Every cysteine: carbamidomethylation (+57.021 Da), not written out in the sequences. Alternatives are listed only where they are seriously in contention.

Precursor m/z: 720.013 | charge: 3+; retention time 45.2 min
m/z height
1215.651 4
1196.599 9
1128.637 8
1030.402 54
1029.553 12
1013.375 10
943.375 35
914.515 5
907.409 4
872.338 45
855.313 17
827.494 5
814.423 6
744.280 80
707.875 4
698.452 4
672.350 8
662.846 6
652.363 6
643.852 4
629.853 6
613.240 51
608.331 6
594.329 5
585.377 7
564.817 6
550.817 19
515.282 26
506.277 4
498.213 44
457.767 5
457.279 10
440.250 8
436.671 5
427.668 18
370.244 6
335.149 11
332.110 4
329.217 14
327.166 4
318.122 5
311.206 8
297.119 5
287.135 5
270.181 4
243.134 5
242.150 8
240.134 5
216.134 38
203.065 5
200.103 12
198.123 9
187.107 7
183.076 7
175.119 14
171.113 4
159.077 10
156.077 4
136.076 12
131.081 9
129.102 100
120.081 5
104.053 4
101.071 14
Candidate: SKIQKLESDVSAQMDYCR
P(correct): 99%
Mods: only the fixed ones | Formula: C89H148N26O32S2 | Calculated monoisotopic mass: 2157.0194 Da | Explained intensity: 77% | Cleavages seen: 16 of 17 | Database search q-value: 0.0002 | From protein: Fibrinogen beta chain (FGB, A0ABI7Z0Z5) | Residues: 247-264 | Observed mass: 2157.017 Da
Marked peaks:
101.07,immonium Q
104.05,immonium M
131.08,int SA-28
136.08,immonium Y
159.08,int SA
175.12,y1
187.11,int VS
198.12,b2-18
200.10,int AQ
203.07,int SD
216.13,b2
242.15,int IQ
243.13,int LE
287.14,int SAQ
311.21,b3-18
318.12,y2-17
329.22,b3
332.11,int ESD
335.15,y2
370.24,int KIQ
427.67,y6-18^2
436.67,y6^2
440.25,b4-17
457.28,b4
457.77,b8^2
498.21,y3
506.28,b9-18^2
515.28,b9^2
564.82,b10^2
585.38,b5
608.33,b11^2
613.24,y4
643.85,b12^2
698.45,b6
707.88,b13^2
744.28,y5
827.49,b7
855.31,y6-17
872.34,y6
914.52,b8
943.38,y7
1013.38,y8-17
1029.55,b9
1030.40,y8
1128.64,b10
1215.65,b11

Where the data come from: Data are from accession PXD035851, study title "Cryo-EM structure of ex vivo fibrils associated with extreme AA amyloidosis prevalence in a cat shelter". The sample originates from Felis catus. Protein cleavage by trypsin. The measurements used Q Exactive as the mass spectrometer and HCD for fragmentation.